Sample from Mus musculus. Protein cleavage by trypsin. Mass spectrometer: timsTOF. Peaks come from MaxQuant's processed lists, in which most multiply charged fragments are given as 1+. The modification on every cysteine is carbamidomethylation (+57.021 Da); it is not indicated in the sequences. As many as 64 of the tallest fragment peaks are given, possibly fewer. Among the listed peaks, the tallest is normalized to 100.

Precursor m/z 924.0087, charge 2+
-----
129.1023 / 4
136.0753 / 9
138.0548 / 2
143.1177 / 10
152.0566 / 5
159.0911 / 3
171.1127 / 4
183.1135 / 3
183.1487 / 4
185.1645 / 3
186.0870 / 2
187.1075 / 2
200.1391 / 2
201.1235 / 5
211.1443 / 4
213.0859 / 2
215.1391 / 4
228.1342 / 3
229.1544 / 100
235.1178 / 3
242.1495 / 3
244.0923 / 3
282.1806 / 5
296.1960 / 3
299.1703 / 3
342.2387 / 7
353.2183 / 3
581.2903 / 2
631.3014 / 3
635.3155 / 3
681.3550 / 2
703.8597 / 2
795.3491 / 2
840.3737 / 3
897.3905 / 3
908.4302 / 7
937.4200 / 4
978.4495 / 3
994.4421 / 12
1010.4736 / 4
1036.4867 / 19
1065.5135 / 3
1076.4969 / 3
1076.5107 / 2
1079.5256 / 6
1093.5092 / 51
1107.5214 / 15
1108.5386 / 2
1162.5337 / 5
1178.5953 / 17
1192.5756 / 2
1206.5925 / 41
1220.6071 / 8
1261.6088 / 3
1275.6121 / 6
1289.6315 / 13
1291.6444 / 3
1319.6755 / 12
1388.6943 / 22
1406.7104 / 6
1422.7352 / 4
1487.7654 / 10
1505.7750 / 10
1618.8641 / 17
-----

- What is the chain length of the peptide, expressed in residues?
  The peptide is 17 residues long.

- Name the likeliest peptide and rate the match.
  * VPHSVDCLQGILSVIPL - confident

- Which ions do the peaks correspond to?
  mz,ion
143.1177,internal-GI-CO
171.1127,internal-GI
183.1135,internal-LS-H2O
186.0870,internal-QG
187.1075,internal-SV
201.1235,internal-LS
211.1443,y_2-H2O+
229.1544,y_2+
235.1178,internal-PH
242.1495,internal-LQ
299.1703,internal-LQG
342.2387,y_3+
635.3155,b_6+
703.8597,b_13++
795.3491,b_7+
908.4302,b_8+
1036.4867,b_9+
1065.5135,a_10+
1093.5092,b_10+
1178.5953,a_11+
1206.5925,b_11+
1319.6755,b_12+
1388.6943,b_13-H2O+
1406.7104,b_13+
1487.7654,b_14-H2O+
1505.7750,b_14+
1618.8641,b_15+